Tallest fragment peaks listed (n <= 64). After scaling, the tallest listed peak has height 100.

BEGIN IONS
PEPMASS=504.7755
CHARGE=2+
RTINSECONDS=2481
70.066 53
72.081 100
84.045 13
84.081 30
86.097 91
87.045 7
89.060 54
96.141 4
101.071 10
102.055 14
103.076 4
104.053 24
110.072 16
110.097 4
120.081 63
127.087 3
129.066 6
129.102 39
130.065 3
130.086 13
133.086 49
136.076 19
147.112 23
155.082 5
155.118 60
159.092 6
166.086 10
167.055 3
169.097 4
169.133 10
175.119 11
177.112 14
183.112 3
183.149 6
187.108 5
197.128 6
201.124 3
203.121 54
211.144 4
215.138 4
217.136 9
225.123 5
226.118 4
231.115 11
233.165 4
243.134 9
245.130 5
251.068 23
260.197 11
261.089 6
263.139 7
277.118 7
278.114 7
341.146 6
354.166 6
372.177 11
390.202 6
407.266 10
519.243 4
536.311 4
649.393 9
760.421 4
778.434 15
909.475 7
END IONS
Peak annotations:
  147.112 y1 +K
  260.197 y2 +I
  407.266 y3 +F
  536.311 y4 +E
  649.393 y5 +L
  778.434 y6 +E
  909.475 y7 +M
  231.115 b2 +VM
  129.102 y1-H2O
  130.086 y1-NH3
  760.421 y6-H2O
  203.121 a2
  215.138 internal EL-CO
  225.123 internal EL-H2O
  243.134 internal EL
  261.089 internal ME
  277.118 internal EF
  354.166 internal ELE-H2O
  372.177 internal ELE
  390.202 internal LEF
  519.243 internal ELEF
  72.081 V immonium
  84.045 E-H2O immonium
  84.081 K-NH3 immonium
  86.097 L/I immonium
  102.055 E immonium
  104.053 M immonium
  120.081 F immonium
Best hit: VMELEFIK
Match confidence: very high, 99%
Modifications: none
Theoretical neutral mass: 1007.5362 Da
Mass error: +0.3 ppm
Matched intensity: 57%
Precursor neutral mass: 1007.536 Da
Residues whose order the peaks leave open: none

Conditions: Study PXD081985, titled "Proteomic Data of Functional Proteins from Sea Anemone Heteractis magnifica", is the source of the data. Sample conditions: organism: Heteractis magnifica; material: tentacle tissue. Proteolysis: trypsin. MS2 spectra: HCD, acquired on Q Exactive.